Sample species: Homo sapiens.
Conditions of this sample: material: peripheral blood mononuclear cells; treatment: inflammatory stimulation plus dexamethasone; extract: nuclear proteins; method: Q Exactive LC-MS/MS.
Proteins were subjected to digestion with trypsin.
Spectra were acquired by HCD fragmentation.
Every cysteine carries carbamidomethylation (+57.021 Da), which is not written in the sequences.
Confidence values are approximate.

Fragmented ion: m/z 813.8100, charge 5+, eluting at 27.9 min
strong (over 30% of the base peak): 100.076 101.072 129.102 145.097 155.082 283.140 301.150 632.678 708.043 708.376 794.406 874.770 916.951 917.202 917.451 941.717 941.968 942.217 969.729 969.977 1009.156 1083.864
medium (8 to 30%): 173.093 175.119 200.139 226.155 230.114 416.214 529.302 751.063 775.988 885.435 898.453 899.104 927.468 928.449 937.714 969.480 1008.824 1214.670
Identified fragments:
529.302 → y8++
632.678 → y16+++
708.043 → y18+++ +PE
751.063 → y19+++ +E
874.770 → y22+++ +NQE
898.453 → y23+++ +A
927.468 → y24+++ +S
1008.824 → y26+++ +DE
1083.864 → y28+++ +PK
173.093 → b2 +AT
301.150 → b3 +Q
129.102 → y1-H2O
155.082 → b2-H2O
283.140 → b3-H2O
145.097 → a2
416.214 → internal-GEKT
101.072 → imm. Q
708.376 → y18+++ 13C
1009.156 → y26+++ 13C
Matches:
#1 ATQVGEKTPKDESANQEEPEARVPAQSESVRRPWEK at M+1, 0.85
#2 something unlisted, 0.15
Modifications: none | Monoisotopic mass: 4062.9995 Da | Matched intensity: 53% | Backbone bonds with an ion: 11 of 35 | Protein: Vasodilator-stimulated phosphoprotein (VASP, P50552) | Location: 277-312 | Species: Homo sapiens | Neutral mass: 4064.014 Da (M+1 peak) | Residues the ladder does not order: A1-T2, V4-T8, P9-K10, D11-E12, N15-E17, P19-E20, A21-E28, S29-K36